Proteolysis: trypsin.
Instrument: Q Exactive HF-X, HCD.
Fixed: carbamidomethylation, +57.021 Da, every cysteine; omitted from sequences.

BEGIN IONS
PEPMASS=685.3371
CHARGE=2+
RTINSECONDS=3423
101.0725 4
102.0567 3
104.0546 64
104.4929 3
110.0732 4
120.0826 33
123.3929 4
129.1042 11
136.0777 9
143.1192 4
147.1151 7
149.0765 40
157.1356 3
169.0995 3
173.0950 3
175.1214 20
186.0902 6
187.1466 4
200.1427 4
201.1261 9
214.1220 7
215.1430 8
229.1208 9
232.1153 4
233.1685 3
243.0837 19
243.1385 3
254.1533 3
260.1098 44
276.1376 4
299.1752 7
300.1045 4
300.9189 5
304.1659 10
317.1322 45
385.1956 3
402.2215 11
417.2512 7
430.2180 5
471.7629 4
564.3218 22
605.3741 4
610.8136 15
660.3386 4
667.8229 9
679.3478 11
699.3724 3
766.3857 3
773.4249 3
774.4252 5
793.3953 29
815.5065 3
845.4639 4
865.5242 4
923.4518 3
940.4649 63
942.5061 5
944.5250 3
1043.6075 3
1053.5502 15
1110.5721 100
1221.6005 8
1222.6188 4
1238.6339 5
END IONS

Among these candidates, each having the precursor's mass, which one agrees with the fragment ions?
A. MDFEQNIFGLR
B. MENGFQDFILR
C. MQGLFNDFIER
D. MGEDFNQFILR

C, which is MQGLFNDFIER. Matched ions (b and y): 3 for A, 2 for B, 13 for C and 2 for D.

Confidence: probable
Ions assigned: y1 175.1214, y2 304.1659, y3 417.2512, y4 564.3218, y5 679.3478, y6 793.3953, y7 940.4649, y8 1053.5502, y9 1110.5721, y10 1238.6339, b2 260.1098, b3 317.1322, b4 430.2180, y10-17 1221.6005, y10-18(2+) 610.8136, b2-17 243.0837, b3-17 300.1045, a2 232.1153, a4 402.2215, int(QG) 186.0902, int(IE-28) 215.1430, int(IE) 243.1385, int(QGL) 299.1752, imm. Q 101.0725, imm. E 102.0567, imm. M 104.0546, imm. F 120.0826